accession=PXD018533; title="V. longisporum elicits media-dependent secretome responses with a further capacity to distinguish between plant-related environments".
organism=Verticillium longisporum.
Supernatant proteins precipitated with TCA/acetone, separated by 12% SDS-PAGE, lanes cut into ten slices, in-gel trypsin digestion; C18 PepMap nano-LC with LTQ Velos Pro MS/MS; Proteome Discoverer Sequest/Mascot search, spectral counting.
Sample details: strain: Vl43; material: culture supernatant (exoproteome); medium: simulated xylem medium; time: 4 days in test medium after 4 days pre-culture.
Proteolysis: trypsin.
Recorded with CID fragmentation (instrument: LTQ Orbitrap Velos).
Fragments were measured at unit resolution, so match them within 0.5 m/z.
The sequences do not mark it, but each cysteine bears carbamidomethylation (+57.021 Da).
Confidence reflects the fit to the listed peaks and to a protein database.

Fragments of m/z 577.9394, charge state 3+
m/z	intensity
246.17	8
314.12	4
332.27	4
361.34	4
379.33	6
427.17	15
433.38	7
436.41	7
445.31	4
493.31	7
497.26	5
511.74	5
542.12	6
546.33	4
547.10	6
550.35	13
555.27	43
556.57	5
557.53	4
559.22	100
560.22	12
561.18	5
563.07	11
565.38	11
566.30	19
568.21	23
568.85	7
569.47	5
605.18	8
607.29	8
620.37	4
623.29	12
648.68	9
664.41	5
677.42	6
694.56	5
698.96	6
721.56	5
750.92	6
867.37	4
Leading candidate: TSFTSVSR[Deamidated]SGGGGGGGFGR, 0.90
Modifications: citrullination on R8; Molecular formula: C71H110N24O27; Theoretical neutral mass: 1730.7972 Da; Precursor mass error: -0.5 ppm; Bond coverage: 12 of 18; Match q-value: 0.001; Protein match: Keratin, type II cytoskeletal 5 (KRT5, P13647); Protein positions: 30-48; Protein's organism: Homo sapiens; Precursor neutral mass: 1730.796 Da; Order not fixed by the main ion series: T1-F3, T4-V6, S9-G10, G18-R19
Assigned peaks:
246.17	8	unknown
314.12	4	unknown
332.27	4	unknown
361.34	4	unknown
379.33	6	y3
427.17	15	unknown
433.38	7	y11^2+
436.41	7	y4
445.31	4	unknown
493.31	7	y5
497.26	5	unknown
511.74	5	y12^2+
542.12	6	unknown
546.33	4	unknown
547.10	6	unknown
550.35	13	y6
555.27	43	y13^2+
556.57	5	unknown
557.53	4	unknown
559.22	100	unknown
560.22	12	unknown
561.18	5	unknown
563.07	11	unknown
565.38	11	unknown
566.30	19	unknown
568.21	23	unknown
568.85	7	unknown
569.47	5	unknown
605.18	8	unknown
607.29	8	y7
620.37	4	b14^2+
623.29	12	b6
648.68	9	y15^2+ or b15^2+
664.41	5	y8
677.42	6	b16^2+
694.56	5	unknown
698.96	6	y16^2+
721.56	5	y9
750.92	6	b17^2+
867.37	4	b8